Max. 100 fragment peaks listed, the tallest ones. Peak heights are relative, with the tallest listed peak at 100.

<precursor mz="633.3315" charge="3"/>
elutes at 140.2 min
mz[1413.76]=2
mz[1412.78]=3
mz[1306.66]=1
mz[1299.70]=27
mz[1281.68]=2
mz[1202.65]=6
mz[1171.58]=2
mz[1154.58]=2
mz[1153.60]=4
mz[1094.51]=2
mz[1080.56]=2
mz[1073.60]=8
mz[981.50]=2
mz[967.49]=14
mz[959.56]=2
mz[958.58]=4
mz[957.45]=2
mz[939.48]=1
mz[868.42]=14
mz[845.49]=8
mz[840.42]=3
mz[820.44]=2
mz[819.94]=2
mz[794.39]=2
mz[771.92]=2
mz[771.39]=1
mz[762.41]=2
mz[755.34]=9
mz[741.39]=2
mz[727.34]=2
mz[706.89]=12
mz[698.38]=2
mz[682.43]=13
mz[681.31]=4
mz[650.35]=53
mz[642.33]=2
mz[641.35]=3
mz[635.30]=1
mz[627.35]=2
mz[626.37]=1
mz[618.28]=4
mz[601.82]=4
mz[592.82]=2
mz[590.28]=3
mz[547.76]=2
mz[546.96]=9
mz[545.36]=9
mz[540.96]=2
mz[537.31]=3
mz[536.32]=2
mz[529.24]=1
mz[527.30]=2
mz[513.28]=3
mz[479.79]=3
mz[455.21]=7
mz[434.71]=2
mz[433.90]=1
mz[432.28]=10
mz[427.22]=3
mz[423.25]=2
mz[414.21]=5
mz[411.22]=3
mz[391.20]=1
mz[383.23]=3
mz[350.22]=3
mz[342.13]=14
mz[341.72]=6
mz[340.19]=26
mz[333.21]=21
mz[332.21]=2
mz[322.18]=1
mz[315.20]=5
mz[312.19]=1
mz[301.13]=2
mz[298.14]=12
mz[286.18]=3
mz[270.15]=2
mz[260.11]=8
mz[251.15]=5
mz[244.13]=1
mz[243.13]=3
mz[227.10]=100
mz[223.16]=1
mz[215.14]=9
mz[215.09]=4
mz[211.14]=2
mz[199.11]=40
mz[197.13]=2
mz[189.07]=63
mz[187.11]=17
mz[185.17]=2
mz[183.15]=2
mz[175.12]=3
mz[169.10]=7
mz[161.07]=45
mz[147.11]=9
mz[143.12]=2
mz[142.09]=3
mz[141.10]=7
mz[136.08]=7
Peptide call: GMAPELPEDLYHLVK(+58.01)K
Match confidence: 0.70
Interpreted peaks: 136.08 imm(Y), 141.10 int AP-CO, 147.11 y1, 161.07 a2, 169.10 int AP, 183.15 int LP-CO, 189.07 b2, 199.11 int PE-CO, 211.14 int LP, 215.14 int EL-CO, 223.16 int HL-CO, 227.10 int PE, 243.13 int EL, 251.15 int HL, 260.11 b3, 286.18 int VK(+58.01), 298.14 int APE, 301.13 int YH, 315.20 y2-H2O, 322.18 int PEL-H2O, 333.21 y2, 340.19 int PEL, 341.72 y5 2+, 342.13 int PED, 350.22 int HLV, 411.22 int APEL, 414.21 int LYH, 423.25 y6 2+, 432.28 y3, 455.21 int LPED, 479.79 y7 2+, 513.28 int YHLV, 527.30 int LYHL, 529.24 int DLYH, 536.32 int HLVK(+58.01), 537.31 y8 2+, 545.36 y4, 546.96 y13 3+, 592.82 y9-H2O 2+, 601.82 y9 2+, 618.28 int PEDLY, 641.35 y10-H2O 2+, 650.35 y10 2+, 681.31 int PELPED, 682.43 y5, 698.38 y11-NH3 2+, 706.89 y11 2+, 755.34 int PEDLYH, 762.41 y12-H2O 2+, 819.94 y13 2+, 820.44 y13 2+ iso1, 845.49 y6, 958.58 y7, 1073.60 y8, 1202.65 y9, 1281.68 y10-H2O, 1299.70 y10, 1412.78 y11

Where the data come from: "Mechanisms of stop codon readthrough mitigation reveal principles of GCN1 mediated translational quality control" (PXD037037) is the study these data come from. Species in the dataset: Caenorhabditis elegans and Homo sapiens. Cleaved with trypsin. The measurements used Q Exactive HF as the mass spectrometer and HCD for fragmentation.